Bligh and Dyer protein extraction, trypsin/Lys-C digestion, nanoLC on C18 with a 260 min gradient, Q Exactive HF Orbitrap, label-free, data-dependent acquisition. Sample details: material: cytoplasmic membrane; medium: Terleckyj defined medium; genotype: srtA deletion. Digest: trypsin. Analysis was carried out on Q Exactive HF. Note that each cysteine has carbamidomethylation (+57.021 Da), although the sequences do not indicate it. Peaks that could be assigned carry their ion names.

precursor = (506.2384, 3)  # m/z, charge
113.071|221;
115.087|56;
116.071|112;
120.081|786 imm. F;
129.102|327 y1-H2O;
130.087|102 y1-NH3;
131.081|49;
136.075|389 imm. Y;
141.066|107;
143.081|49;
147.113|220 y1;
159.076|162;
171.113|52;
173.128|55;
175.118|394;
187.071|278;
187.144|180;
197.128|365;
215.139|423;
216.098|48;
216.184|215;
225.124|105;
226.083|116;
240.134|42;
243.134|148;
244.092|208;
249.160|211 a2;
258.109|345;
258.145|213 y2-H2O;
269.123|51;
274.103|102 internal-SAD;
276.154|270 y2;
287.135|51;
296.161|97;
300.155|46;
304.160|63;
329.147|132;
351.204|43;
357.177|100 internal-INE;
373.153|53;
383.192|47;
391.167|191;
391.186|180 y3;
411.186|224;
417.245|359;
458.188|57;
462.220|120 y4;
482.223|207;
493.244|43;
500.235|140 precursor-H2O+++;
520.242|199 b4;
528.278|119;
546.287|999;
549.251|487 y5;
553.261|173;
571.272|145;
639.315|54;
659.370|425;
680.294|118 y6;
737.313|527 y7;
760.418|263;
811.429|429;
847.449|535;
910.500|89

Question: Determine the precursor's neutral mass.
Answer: Result 1515.693 Da; calc: (m/z − 1.00728) × 3.

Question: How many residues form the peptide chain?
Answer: 13 amino acid residues.

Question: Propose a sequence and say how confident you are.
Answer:
1) YINEFLGMSADEK 99%
Probably mixed in: ELADAAVSTIEIER (3+, m/z 506.27): y1 175.118, b2 243.134, y2 304.160, y3 417.245, y4 546.287, b6 571.272, y5 659.370, y6 760.418, y7 847.449